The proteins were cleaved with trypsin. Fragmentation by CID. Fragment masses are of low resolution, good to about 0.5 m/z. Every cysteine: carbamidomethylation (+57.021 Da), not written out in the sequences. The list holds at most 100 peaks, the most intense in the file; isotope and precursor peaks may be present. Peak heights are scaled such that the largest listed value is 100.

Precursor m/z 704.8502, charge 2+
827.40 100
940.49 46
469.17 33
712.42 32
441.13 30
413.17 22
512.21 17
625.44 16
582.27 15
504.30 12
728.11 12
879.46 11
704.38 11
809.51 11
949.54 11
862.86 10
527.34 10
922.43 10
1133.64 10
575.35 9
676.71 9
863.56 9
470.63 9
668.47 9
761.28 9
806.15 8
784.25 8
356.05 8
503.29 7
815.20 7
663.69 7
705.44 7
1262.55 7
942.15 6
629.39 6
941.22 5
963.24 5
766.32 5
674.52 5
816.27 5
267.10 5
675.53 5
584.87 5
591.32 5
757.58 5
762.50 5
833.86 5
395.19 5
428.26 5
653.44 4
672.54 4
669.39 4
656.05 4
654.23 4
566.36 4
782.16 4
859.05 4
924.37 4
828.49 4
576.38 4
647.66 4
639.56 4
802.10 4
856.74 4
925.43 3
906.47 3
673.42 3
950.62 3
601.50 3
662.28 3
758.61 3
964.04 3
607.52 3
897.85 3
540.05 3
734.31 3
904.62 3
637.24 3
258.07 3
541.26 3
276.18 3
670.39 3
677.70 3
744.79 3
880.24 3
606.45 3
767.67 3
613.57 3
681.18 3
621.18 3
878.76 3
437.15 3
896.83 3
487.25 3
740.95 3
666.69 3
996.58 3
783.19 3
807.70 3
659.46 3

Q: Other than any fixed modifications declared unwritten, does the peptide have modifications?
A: Yes - cyclisation to pyroglutamate on the N-terminus.

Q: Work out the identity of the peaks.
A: y2 (276.18) | y3 (413.17) | y4 (512.21) | y5 (625.44) | y6 (712.42) | y7 (827.40) | y8 (940.49) | y8^2 (470.63) | y9^2 (527.34) | b3 (356.05) | b4 (469.17) | b5 (582.27) | b7 (784.25) | b9 (996.58) | b10 (1133.64) | b11 (1262.55) | y3-H2O (395.19) | y8-H2O (922.43) | b7-H2O (766.32) | b8-H2O (879.46) | a4 (441.13) | y7 iso1 (828.49)

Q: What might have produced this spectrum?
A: [Gln->pyro-Glu]-QEDLLDSLVHEK
Match confidence: 99%

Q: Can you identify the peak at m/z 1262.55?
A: m/z 1262.55 = b11; the first 11 residues (QEDLLDSLVHE), charge 1+.

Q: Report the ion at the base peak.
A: m/z 827.40: y7, the last 7 residues (DSLVHEK), charge 1+.

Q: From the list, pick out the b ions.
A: b3, b4, b5, b7, b9, b10 and b11.